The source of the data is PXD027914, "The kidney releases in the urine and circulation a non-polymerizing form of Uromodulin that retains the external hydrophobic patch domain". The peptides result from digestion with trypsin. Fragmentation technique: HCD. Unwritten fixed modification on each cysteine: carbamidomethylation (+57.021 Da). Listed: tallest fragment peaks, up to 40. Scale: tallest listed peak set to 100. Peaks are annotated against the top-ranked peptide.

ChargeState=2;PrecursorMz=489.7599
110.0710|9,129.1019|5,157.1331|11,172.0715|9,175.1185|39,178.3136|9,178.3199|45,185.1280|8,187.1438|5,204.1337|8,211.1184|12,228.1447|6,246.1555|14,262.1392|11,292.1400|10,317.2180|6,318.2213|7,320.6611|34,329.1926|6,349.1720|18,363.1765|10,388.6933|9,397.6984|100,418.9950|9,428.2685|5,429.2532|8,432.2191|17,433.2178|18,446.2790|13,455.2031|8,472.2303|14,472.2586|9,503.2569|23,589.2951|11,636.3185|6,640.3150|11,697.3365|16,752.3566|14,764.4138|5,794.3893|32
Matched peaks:
  175.1185 y(1)
  246.1555 y(2)
  432.2191 y(4)
  503.2569 y(5)
  640.3150 y(6)
  320.6611 y(6) 2+
  697.3365 y(7)
  349.1720 y(7) 2+
  794.3893 y(8)
  397.6984 y(8) 2+
  433.2178 y(9) 2+
  185.1280 b(2)
  228.1447 y(2)-H2O
  388.6933 y(8)-H2O 2+
  157.1331 a(2)
  292.1400 int. PGH
  363.1765 int. APGH
  110.0710 imm. H
Sequence: LAPGHAGEAR
Estimated confidence: 99%
Modified residues: none; Elemental formula: C41H67N15O13; Monoisotopic mass: 977.5043 Da; Precursor mass error: +1.0 ppm; Matched intensity: 63%; Bond coverage: 8 of 9; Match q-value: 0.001